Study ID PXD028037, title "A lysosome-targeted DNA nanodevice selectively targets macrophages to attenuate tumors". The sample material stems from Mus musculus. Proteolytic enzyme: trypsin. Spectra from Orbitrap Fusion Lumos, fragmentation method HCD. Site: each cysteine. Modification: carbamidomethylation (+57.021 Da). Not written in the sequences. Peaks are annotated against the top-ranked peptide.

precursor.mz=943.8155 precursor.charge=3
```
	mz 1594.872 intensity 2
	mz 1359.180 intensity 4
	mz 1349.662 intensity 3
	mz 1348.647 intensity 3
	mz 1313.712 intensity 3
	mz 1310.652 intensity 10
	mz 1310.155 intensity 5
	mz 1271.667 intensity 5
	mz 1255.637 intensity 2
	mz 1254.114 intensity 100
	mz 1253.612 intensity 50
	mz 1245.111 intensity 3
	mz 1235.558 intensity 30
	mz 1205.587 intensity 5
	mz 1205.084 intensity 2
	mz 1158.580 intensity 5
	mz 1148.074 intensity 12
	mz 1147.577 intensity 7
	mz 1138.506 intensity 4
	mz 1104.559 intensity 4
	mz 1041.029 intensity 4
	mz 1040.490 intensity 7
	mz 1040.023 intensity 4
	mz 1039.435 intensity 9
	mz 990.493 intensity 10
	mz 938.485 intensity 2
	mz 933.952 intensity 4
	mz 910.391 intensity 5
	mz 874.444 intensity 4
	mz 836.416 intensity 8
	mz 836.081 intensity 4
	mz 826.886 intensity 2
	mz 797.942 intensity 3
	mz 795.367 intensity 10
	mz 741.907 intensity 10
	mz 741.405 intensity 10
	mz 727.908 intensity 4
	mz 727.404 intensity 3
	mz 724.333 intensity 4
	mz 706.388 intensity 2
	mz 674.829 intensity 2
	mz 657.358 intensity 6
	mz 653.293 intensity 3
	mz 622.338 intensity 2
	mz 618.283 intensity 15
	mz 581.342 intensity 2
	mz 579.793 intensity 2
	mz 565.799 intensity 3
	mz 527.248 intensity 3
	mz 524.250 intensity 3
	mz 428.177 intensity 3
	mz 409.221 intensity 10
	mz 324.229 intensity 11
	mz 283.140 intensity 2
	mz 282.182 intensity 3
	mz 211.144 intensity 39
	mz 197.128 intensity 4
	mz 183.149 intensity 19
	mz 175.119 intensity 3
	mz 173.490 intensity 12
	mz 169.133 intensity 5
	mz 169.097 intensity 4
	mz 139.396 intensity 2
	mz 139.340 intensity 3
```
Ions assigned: none
Interpretation: none found
Measured neutral mass: 2828.425 Da